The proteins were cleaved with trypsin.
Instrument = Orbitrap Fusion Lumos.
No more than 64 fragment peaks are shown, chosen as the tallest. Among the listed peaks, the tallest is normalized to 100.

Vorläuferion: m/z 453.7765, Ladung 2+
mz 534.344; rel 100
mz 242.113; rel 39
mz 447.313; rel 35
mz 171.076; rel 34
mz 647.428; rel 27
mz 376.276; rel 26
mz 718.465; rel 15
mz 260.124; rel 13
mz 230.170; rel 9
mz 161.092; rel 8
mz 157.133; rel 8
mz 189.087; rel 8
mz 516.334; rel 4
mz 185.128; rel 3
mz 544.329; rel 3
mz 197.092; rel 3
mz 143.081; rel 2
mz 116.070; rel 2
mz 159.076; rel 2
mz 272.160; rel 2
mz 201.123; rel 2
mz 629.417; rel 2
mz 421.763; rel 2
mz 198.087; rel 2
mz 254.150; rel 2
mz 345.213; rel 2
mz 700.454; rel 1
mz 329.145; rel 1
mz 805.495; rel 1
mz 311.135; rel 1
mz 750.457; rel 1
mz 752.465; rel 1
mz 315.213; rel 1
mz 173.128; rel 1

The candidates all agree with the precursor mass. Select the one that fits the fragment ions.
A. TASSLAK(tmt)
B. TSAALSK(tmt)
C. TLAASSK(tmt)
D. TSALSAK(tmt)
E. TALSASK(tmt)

TSALSAK(tmt), candidate D. Series b and y, matched ions: 5 for A, 6 for B, 2 for C, 8 for D and 3 for E.

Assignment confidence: 99%
Fragment ions: y3 at 534.344, b3-18 at 242.113, y2 at 447.313, b2-18 at 171.076, y4 at 647.428, y1 at 376.276, y5 at 718.465, b3 at 260.124, tag ion at 230.170, a2 at 161.092, int(AL-28) at 157.133, b2 at 189.087, y3-18 at 516.334, int(AL) at 185.128, int(SA) at 159.076, int(SAL) at 272.160, int(LS) at 201.123, y4-18 at 629.417, int(SAL-18) at 254.150, y5-18 at 700.454, y6 at 805.495, y4-18(2+) at 315.213, int(LS-28) at 173.128